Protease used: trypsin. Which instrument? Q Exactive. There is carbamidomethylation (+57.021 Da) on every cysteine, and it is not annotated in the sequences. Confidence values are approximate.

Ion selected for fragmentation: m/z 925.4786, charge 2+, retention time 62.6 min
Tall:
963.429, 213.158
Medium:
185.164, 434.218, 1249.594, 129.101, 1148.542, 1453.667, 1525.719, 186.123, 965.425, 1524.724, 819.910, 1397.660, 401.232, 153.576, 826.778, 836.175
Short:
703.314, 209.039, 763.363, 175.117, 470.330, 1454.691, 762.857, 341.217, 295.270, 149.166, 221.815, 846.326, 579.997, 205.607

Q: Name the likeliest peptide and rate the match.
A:
#1 LVIAGFTGKPYGPDQMR | 0.99

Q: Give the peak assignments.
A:
963.429	y8
213.158	b2
185.164	a2
434.218	y3
1249.594	y11
1148.542	y10
1453.667	y13
1525.719	y14 13C
186.123	int. GK
1524.724	y14
703.314	y6
763.363	y14^2+ 13C
175.117	y1
762.857	y14^2+
341.217	int. VIAG

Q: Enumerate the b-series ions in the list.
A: b2.

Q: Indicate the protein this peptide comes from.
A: Uncharacterized protein (NITMOv2_1641, A0A088ND26), residues 54 to 70.

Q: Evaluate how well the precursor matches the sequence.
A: The m/z should be 925.4851 in theory, so the error is -7.0 ppm.

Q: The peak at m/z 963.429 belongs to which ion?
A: Peak at m/z 963.429, assigned y8: the last 8 residues (PYGPDQMR), charge 1+.